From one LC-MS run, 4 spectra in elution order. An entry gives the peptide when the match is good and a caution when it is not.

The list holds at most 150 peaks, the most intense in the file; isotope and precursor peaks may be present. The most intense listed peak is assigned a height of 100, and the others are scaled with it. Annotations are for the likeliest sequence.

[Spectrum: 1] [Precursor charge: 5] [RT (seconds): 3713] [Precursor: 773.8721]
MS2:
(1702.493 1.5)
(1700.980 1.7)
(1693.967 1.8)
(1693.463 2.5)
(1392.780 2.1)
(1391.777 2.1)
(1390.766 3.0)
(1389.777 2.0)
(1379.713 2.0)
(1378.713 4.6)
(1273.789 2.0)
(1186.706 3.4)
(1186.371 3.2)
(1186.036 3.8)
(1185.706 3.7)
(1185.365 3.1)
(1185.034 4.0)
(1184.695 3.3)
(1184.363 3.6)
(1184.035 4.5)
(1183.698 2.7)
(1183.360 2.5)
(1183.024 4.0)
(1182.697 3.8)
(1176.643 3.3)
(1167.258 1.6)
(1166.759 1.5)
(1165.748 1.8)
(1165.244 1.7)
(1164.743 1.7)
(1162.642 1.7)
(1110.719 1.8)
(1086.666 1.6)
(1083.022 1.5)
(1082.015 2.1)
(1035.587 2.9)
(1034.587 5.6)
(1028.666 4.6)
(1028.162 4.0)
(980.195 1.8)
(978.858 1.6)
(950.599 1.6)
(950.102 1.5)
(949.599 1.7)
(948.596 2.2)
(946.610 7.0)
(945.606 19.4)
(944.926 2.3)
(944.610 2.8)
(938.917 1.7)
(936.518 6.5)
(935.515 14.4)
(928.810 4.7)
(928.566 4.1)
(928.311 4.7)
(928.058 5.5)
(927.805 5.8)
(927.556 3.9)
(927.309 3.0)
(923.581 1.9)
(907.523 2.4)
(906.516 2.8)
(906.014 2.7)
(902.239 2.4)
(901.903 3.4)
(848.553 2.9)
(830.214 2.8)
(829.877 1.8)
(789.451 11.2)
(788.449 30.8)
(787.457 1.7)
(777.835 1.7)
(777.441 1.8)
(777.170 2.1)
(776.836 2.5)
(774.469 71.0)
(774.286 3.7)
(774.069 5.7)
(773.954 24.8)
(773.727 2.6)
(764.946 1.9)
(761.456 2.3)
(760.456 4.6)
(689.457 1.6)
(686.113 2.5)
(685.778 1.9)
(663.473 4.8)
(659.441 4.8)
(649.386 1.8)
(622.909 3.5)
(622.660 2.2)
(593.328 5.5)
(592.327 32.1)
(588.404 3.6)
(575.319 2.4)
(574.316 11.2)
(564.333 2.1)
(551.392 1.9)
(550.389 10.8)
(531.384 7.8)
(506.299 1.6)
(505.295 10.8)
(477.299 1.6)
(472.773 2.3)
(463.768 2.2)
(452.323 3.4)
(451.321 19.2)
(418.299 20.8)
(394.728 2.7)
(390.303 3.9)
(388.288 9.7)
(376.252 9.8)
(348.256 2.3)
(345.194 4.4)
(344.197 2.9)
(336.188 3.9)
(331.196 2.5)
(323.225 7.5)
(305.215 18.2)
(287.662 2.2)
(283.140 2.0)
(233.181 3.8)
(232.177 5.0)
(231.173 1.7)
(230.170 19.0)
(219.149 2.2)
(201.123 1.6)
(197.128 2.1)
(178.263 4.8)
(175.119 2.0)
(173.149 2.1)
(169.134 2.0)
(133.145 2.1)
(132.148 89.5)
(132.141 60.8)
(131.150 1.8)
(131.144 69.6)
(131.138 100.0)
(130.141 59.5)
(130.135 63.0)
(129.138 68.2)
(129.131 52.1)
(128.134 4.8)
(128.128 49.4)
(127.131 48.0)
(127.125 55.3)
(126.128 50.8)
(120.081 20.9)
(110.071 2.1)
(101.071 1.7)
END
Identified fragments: 175.119 is y1; 376.252 is b1; 505.295 is b2; 592.327 is b3; 788.449 is b5; 935.515 is b6; 1034.587 is b7; 1162.642 is b8; 1378.713 is b10; 906.014 is b11^2; 574.316 is b3-H2O; 348.256 is a1; 477.299 is a2; 564.333 is a3; 760.456 is a5; 907.523 is a6; 283.140 is PGQ internal; 344.197 is PVF internal; 649.386 is TDK[+304.2071] internal; 777.441 is QTDK[+304.2071] internal; 101.071 is imm(Q); 120.081 is imm(F); 305.215 is tag ion; 126.128 is reporter; 127.125 is reporter; 127.131 is reporter; 128.128 is reporter; 128.134 is reporter; 129.131 is reporter; 129.138 is reporter; 130.135 is reporter; 130.141 is reporter; 131.138 is reporter; 131.144 is reporter; 131.150 is reporter; 132.141 is reporter; 132.148 is reporter; 133.145 is reporter; 506.299 is b2+i; 575.319 is b3-H2O+i; 593.328 is b3+i; 761.456 is a5+i; 789.451 is b5+i; 906.516 is b11^2+i; 936.518 is b6+i; 1035.587 is b7+i; 1379.713 is b10+i
Putative peptide: [+304.2071]-AESPVFVQTDK[+304.2071]PIYK[+304.2071]PGQIVK[+304.2071]FR selected as M+1, very likely, 90%
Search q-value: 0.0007
Observed mass: 3864.324 Da (M+1 peak)

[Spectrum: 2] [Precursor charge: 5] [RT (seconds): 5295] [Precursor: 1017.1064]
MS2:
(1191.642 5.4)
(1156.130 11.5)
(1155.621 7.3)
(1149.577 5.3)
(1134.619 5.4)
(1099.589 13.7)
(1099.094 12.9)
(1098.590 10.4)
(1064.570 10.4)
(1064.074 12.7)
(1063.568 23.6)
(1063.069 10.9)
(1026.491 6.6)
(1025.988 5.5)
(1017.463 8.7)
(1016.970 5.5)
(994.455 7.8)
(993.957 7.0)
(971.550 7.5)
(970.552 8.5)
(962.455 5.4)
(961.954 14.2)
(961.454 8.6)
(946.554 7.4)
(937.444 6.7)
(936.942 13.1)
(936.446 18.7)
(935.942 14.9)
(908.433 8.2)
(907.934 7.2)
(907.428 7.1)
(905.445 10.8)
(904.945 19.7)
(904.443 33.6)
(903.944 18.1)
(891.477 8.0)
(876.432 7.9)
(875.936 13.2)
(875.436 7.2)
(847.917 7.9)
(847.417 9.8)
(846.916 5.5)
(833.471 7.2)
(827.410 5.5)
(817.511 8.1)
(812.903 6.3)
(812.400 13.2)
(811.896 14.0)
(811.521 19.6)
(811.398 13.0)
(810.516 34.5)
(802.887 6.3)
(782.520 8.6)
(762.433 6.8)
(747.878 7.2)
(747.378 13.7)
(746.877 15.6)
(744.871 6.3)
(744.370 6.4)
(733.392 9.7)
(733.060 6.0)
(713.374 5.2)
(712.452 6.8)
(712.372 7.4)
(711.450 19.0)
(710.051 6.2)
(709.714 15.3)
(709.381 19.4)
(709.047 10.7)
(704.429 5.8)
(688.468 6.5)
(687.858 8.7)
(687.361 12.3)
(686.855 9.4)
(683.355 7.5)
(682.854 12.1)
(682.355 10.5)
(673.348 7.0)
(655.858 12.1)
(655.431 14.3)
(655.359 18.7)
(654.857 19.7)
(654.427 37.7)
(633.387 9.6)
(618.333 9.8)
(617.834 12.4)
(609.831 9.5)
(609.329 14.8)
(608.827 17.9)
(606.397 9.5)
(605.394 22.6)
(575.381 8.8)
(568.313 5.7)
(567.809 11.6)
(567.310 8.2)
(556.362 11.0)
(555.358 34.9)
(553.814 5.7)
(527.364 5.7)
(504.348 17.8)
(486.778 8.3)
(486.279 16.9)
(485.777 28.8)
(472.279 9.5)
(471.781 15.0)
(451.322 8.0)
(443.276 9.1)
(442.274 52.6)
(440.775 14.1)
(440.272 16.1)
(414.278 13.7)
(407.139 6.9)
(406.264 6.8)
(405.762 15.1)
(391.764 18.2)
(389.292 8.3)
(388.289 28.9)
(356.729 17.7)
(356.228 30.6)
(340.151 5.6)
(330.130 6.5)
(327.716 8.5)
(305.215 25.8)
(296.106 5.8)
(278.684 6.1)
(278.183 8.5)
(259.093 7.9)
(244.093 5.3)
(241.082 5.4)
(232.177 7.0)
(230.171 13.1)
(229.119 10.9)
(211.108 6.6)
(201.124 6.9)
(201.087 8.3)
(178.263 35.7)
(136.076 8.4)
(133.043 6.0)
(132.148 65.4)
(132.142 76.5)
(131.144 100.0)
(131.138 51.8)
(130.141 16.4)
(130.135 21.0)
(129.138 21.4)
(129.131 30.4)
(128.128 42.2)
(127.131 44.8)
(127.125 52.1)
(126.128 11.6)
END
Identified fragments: 451.322 is y1; 605.394 is y3; 686.855 is y9^2; 744.370 is y10^2; 907.428 is y13^2; 935.942 is y14^2; 442.274 is b1; 555.358 is b2; 278.183 is b2^2; 654.427 is b3; 327.716 is b3^2; 711.450 is b4; 356.228 is b4^2; 810.516 is b5; 405.762 is b5^2; 970.552 is b6; 485.777 is b6^2; 567.310 is b7^2; 617.834 is b8^2; 682.355 is b9^2; 746.877 is b10^2; 811.398 is b11^2; 846.916 is b12^2; 1063.069 is b13^2; 709.047 is b13^3; 1098.590 is b14^2; 654.857 is y9-CH4SO^2; 712.372 is y10-CH4SO^2; 875.436 is y13-CH4SO^2; 903.944 is y14-CH4SO^2; 608.827 is b8-H2O^2; 673.348 is b9-H2O^2; 414.278 is a1; 527.364 is a2; 782.520 is a5; 201.087 is EA internal; 201.124 is EV-CO internal; 211.108 is EV-H2O internal; 229.119 is EV internal; 241.082 is EE-H2O internal; 244.093 is QD internal; 259.093 is EE internal; 330.130 is EEA internal; 504.348 is AK[+304.2071] internal; 575.381 is AK[+304.2071]A internal; 633.387 is EAK[+304.2071] internal; 688.468 is AK[+304.2071]AL internal; 704.429 is EAK[+304.2071]A internal; 762.433 is EEAK[+304.2071] internal; 133.043 is imm(C(cam)); 136.076 is imm(Y); 305.215 is tag ion; 126.128 is reporter; 127.125 is reporter; 127.131 is reporter; 128.128 is reporter; 129.131 is reporter; 129.138 is reporter; 130.135 is reporter; 130.141 is reporter; 131.138 is reporter; 131.144 is reporter; 132.142 is reporter; 132.148 is reporter; 278.684 is b2^2+i; 356.729 is b4^2+i; 406.264 is b5^2+i; 443.276 is b1+i; 486.279 is b6^2+i; 486.778 is b6^2+2i; 556.362 is b2+i; 567.809 is b7^2+i; 568.313 is b7^2+2i; 606.397 is y3+i; 609.329 is b8-H2O^2+i; 609.831 is b8-H2O^2+2i; 618.333 is b8^2+i; 655.359 is y9-CH4SO^2+i; 655.431 is b3+i; 655.858 is y9-CH4SO^2+2i; 682.854 is b9^2+i; 683.355 is b9^2+2i; 687.361 is y9^2+i; 687.858 is y9^2+2i; 709.381 is b13^3+i; 709.714 is b13^3+2i; 710.051 is b13^3+3i; 712.452 is b4+i; 744.871 is y10^2+i; 747.378 is b10^2+i; 747.878 is b10^2+2i; 811.521 is b5+i; 811.896 is b11^2+i; 812.400 is b11^2+2i; 812.903 is b11^2+3i; 847.417 is b12^2+i; 847.917 is b12^2+2i; 875.936 is y13-CH4SO^2+i; 876.432 is y13-CH4SO^2+2i; 904.443 is y14-CH4SO^2+i; 904.945 is y14-CH4SO^2+2i; 905.445 is y14-CH4SO^2+3i; 907.934 is y13^2+i; 908.433 is y13^2+2i; 936.446 is y14^2+i; 936.942 is y14^2+2i; 937.444 is y14^2+3i; 971.550 is b6+i; 1063.568 is b13^2+i; 1064.074 is b13^2+2i; 1064.570 is b13^2+3i; 1099.094 is b14^2+i; 1099.589 is b14^2+2i
Putative peptide: [+304.2071]-HLVGVC[+57.0215]YTEEEAK[+304.2071]ALAEEVEVQDGPNDDGEM[+15.9949]FMRPGK[+304.2071] selected as M+3, long shot, 35%; alternatively [+304.2071]-HLVGVC[+57.0215]YTEEEAK[+304.2071]ALAEEVEVQDGPNDDGEMFM[+15.9949]RPGK[+304.2071] selected as M+3, long shot, 30%; alternatively [+304.2071]-HLVGVC[+57.0215]YTEEEAK[+304.2071]ALAEEVEVQ[+0.9840]DGPNDDGEM[+15.9949]FMRPGK[+304.2071] selected as M+2, long shot, 15%; alternatively [+304.2071]-HLVGVC[+57.0215]YTEEEAK[+304.2071]ALAEEVEVQDGPN[+0.9840]DDGEM[+15.9949]FMRPGK[+304.2071] selected as M+2, long shot, 10%
Observed mass: 5080.496 Da (M+3 peak)

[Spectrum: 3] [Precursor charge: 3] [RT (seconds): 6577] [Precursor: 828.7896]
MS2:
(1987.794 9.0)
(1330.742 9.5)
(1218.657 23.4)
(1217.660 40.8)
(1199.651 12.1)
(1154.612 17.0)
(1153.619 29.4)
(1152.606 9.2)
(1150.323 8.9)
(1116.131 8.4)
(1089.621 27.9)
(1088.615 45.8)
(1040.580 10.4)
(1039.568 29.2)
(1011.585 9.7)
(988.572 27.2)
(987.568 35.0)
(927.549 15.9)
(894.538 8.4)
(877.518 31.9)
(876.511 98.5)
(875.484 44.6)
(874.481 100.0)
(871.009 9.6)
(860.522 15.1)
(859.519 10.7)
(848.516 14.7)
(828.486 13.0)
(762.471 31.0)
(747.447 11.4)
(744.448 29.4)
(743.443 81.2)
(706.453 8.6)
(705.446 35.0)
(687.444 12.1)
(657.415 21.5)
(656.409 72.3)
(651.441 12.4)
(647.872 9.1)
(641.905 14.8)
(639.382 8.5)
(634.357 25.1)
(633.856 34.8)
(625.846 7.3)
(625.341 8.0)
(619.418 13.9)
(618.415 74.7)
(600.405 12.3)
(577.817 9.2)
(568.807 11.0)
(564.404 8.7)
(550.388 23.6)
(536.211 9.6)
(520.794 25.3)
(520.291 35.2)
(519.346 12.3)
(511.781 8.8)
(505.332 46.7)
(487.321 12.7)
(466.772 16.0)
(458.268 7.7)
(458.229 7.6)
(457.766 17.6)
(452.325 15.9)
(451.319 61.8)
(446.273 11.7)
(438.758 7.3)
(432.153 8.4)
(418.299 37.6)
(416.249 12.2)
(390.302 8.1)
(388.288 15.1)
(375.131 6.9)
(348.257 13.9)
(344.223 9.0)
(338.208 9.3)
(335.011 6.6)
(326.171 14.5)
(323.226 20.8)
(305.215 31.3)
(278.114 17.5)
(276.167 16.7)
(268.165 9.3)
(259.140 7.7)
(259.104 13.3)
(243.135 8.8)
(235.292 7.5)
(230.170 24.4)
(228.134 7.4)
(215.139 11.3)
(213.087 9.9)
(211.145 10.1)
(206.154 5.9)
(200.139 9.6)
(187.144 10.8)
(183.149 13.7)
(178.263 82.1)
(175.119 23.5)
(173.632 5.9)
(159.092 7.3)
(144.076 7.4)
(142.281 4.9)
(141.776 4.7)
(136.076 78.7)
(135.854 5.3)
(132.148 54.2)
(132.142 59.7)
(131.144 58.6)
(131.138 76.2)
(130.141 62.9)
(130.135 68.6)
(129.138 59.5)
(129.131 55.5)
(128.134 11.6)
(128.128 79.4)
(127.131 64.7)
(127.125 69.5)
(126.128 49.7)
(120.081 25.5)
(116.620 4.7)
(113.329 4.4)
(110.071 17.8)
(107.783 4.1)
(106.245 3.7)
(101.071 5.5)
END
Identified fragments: 175.119 is y1; 276.167 is y2; 446.273 is y4; 656.409 is y6; 743.443 is y7; 874.481 is y8; 987.568 is y9; 1088.615 is y10; 1217.660 is y11; 1330.742 is y12; 418.299 is b1; 505.332 is b2; 618.415 is b3; 705.446 is b4; 762.471 is b5; 876.511 is b6; 1039.568 is b7; 1153.619 is b8; 259.140 is y2-NH3; 639.382 is y6-NH3; 1199.651 is y11-H2O; 487.321 is b2-H2O; 600.405 is b3-H2O; 687.444 is b4-H2O; 390.302 is a1; 848.516 is a6; 1011.585 is a7; 183.149 is PL-CO internal; 187.144 is TL-CO internal; 200.139 is NL-CO internal; 211.145 is PL internal; 215.139 is TL internal; 228.134 is NL internal; 243.135 is LE internal; 259.104 is SGN internal; 268.165 is PLG internal; 278.114 is NY internal; 136.076 is imm(Y); 305.215 is tag ion; 126.128 is reporter; 127.125 is reporter; 127.131 is reporter; 128.128 is reporter; 128.134 is reporter; 129.131 is reporter; 129.138 is reporter; 130.135 is reporter; 130.141 is reporter; 131.138 is reporter; 131.144 is reporter; 132.142 is reporter; 132.148 is reporter; 619.418 is b3+i; 657.415 is y6+i; 706.453 is b4+i; 744.448 is y7+i; 875.484 is y8+i; 877.518 is b6+i; 988.572 is y9+i; 1040.580 is b7+i; 1089.621 is y10+i; 1154.612 is b8+i; 1218.657 is y11+i
Putative peptide: [+304.2071]-LSISGNYNLETLMSPLGITR selected as M+1, near certain, 99%
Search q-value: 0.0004
Observed mass: 2483.347 Da (M+1 peak)

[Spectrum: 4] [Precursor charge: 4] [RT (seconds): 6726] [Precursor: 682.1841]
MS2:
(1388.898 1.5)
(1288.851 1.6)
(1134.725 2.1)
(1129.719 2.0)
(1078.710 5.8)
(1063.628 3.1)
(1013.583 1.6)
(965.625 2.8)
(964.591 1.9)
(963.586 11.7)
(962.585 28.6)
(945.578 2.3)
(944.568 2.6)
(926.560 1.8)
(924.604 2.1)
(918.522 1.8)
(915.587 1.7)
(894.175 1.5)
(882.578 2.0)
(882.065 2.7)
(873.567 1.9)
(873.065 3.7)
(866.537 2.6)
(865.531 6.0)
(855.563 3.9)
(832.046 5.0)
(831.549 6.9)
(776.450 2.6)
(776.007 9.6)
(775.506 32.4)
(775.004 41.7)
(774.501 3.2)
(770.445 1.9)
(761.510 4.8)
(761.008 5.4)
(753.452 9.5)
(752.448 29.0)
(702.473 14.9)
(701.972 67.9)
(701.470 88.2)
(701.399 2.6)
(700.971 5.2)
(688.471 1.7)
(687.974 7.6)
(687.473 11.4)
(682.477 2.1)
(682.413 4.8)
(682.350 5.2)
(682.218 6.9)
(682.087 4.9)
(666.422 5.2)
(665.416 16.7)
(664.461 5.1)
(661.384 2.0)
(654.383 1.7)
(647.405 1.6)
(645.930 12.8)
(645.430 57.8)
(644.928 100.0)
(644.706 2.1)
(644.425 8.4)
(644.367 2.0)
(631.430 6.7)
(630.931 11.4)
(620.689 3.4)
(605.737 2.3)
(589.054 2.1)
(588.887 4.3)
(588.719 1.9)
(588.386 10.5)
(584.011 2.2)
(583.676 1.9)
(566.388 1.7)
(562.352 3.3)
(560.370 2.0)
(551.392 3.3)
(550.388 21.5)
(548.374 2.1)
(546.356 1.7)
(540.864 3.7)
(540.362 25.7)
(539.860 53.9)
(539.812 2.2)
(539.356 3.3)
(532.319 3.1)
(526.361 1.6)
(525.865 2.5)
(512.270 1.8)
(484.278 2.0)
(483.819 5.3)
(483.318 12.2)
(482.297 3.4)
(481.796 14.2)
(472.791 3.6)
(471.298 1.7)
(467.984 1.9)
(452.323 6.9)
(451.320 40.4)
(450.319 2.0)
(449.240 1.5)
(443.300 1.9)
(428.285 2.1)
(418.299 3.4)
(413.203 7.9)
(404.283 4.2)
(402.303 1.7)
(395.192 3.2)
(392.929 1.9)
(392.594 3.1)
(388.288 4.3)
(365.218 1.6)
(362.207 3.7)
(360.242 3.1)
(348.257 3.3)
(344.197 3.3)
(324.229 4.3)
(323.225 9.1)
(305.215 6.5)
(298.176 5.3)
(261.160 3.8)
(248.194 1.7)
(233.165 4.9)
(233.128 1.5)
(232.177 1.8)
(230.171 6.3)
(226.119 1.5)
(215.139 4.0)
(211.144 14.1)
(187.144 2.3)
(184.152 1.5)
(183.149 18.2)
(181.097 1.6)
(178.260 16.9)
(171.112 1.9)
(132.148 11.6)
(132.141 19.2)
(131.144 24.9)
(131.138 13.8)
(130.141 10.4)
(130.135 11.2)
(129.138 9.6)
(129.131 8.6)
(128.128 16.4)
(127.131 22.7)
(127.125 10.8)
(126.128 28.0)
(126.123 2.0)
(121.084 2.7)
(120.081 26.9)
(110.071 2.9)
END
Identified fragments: 451.320 is y1; 550.388 is y2; 665.416 is y3; 752.448 is y4; 865.531 is y5; 962.585 is y6; 481.796 is y6^2; 1063.628 is y7; 532.319 is y7^2; 404.283 is b1; 965.625 is b3; 483.318 is b3^2; 1078.710 is b4; 539.860 is b4^2; 588.386 is b5^2; 1288.851 is b6; 644.928 is b6^2; 701.470 is b7^2; 775.004 is b8^2; 831.549 is b9^2; 882.065 is b10^2; 647.405 is y3-H2O; 944.568 is y6-H2O; 472.791 is y6-H2O^2; 873.065 is b10-H2O^2; 183.149 is LP-CO internal; 187.144 is IT-CO internal; 211.144 is LP internal; 215.139 is IT internal; 233.165 is IF-CO internal; 261.160 is IF internal; 298.176 is PLS internal; 324.229 is LPL internal; 344.197 is FIT-H2O internal; 362.207 is FIT internal; 413.203 is PLSD internal; 471.298 is PLIF internal; 512.270 is PLSDV internal; 562.352 is K[+304.2071]E internal; 120.081 is imm(F); 305.215 is tag ion; 126.123 is reporter; 126.128 is reporter; 127.125 is reporter; 127.131 is reporter; 128.128 is reporter; 129.131 is reporter; 129.138 is reporter; 130.135 is reporter; 130.141 is reporter; 131.138 is reporter; 131.144 is reporter; 132.141 is reporter; 132.148 is reporter; 121.084 is imm(F)+i; 184.152 is LP-CO internal+i; 452.323 is y1+i; 482.297 is y6^2+i; 483.819 is b3^2+i; 540.362 is b4^2+i; 540.864 is b4^2+2i; 551.392 is y2+i; 588.887 is b5^2+i; 645.430 is b6^2+i; 645.930 is b6^2+2i; 666.422 is y3+i; 701.972 is b7^2+i; 702.473 is b7^2+2i; 753.452 is y4+i; 775.506 is b8^2+i; 776.007 is b8^2+2i; 832.046 is b9^2+i; 866.537 is y5+i; 873.567 is b10-H2O^2+i; 945.578 is y6-H2O+i; 963.586 is y6+i; 964.591 is y6+2i
Putative peptide: [+304.2071]-VK[+304.2071]ELPLIFITPLSDVK[+304.2071] selected as M+1, near certain, 99%
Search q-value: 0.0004
Observed mass: 2724.707 Da (M+1 peak)

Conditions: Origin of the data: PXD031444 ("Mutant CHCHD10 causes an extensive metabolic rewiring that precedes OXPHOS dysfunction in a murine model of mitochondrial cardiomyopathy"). The sample comes from Mus musculus. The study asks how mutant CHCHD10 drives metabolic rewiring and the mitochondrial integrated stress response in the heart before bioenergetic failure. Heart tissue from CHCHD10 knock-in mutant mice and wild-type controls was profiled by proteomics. Heart tissue was minced, homogenized and lysed in 9 M urea, 50 mM Tris pH 8 with phosphatase and protease inhibitors. LC-MS/MS was run on an Orbitrap Fusion Lumos. Recorded for this sample: material: heart. Protein digestion was performed with trypsin. Instrument = Orbitrap Fusion Lumos; fragmentation = HCD.